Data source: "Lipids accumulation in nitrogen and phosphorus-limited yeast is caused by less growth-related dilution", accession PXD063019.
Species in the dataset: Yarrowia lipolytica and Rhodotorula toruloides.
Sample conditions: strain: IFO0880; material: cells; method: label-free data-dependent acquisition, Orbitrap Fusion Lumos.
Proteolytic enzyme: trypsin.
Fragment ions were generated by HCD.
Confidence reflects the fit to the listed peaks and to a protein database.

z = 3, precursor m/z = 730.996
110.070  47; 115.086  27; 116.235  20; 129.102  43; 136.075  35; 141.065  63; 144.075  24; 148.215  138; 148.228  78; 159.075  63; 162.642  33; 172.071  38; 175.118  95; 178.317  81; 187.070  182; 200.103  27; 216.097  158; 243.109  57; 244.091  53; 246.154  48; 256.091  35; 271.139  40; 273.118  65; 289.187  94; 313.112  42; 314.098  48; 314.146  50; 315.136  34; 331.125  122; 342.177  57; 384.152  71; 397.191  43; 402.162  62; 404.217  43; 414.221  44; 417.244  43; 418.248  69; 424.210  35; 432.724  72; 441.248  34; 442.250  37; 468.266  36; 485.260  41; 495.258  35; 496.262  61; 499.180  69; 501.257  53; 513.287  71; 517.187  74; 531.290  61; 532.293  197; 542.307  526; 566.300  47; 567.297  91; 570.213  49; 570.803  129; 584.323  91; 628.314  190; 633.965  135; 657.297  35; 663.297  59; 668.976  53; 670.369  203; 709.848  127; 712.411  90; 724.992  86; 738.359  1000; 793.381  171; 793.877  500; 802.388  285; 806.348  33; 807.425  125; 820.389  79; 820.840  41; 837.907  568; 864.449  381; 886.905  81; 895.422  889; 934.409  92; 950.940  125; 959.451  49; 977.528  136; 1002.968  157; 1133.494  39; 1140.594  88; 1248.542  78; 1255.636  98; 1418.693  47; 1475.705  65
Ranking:
1. ADSQDAQGYDYLGHQPAQAR [99%]
Molecular formula: C92H135N29O34
Calculated mass: 2189.9726 Da
Backbone bonds with an ion: 16 of 19
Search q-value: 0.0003
Residues whose order the peaks leave open: A1-D2, P16-Q18
Interpreted peaks: 175.118 (y1); 246.154 (y2); 542.307 (y5); 670.369 (y6); 807.425 (y7); 404.217 (y7++); 864.449 (y8); 432.724 (y8++); 977.528 (y9); 1140.594 (y10); 570.803 (y10++); 1255.636 (y11); 628.314 (y11++); 1418.693 (y12); 709.848 (y12++); 1475.705 (y13); 738.359 (y13++); 802.388 (y14++); 837.907 (y15++); 895.422 (y16++); 959.451 (y17++); 1002.968 (y18++); 668.976 (y18+++); 187.070 (b2); 402.162 (b4); 517.187 (b5); 424.210 (y8-NH3++); 793.381 (y14-H2O++); 793.877 (y14-NH3++); 886.905 (y16-NH3++); 950.940 (y17-NH3++); 256.091 (b3-H2O); 384.152 (b4-H2O); 499.180 (b5-H2O); 570.213 (b6-H2O); 159.075 (a2); 724.992 (parent-H2O+++); 200.103 (AQ internal); 216.097 (SQ internal); 271.139 (AQA internal); 331.125 (DSQ internal); 110.070 (immonium H); 136.075 (immonium Y)